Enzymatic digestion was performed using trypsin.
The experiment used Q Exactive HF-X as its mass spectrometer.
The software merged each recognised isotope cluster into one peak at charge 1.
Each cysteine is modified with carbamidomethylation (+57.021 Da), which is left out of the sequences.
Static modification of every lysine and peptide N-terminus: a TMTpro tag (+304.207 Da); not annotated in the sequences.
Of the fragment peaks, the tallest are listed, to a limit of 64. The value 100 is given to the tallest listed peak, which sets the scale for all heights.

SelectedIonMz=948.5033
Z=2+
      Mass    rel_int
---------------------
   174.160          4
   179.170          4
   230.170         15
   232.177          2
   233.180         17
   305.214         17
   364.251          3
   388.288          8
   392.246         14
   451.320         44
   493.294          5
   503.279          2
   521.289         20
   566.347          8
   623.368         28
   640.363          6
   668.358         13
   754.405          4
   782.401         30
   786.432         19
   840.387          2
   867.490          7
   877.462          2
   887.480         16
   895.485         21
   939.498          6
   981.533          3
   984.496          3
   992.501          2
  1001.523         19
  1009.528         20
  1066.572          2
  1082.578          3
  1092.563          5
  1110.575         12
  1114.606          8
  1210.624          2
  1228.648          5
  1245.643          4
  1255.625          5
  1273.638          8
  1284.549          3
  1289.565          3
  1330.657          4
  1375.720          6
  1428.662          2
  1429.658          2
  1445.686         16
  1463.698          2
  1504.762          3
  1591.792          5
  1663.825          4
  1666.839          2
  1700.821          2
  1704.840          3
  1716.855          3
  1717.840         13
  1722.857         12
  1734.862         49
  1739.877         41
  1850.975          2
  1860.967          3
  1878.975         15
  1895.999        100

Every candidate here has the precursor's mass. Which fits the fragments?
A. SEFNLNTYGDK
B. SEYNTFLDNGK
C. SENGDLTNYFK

Answer: A (SEFNLNTYGDK). How many b and y ions does each candidate match? 20 for A, 6 for B and 6 for C.

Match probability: 99%
Peak identities: 451.32 is y1; 566.35 is y2; 623.37 is y3; 786.43 is y4; 887.48 is y5; 1001.52 is y6; 1114.61 is y7; 1228.65 is y8; 1375.72 is y9; 1504.76 is y10; 392.25 is b1; 521.29 is b2; 668.36 is b3; 782.40 is b4; 895.49 is b5; 1009.53 is b6; 1110.58 is b7; 1273.64 is b8; 1330.66 is b9; 1445.69 is b10; 984.50 is y6-NH3; 503.28 is b2-H2O; 992.50 is b6-NH3; 1092.56 is b7-H2O; 1255.63 is b8-H2O; 1428.66 is b10-NH3; 364.25 is a1; 493.29 is a2; 640.36 is a3; 754.41 is a4; 867.49 is a5; 981.53 is a6; 1082.58 is a7; 1245.64 is a8; 939.50 is precursor-H2O 2+; 1896.00 is precursor; 305.21 is tag ion; 1429.66 is b10-NH3 iso1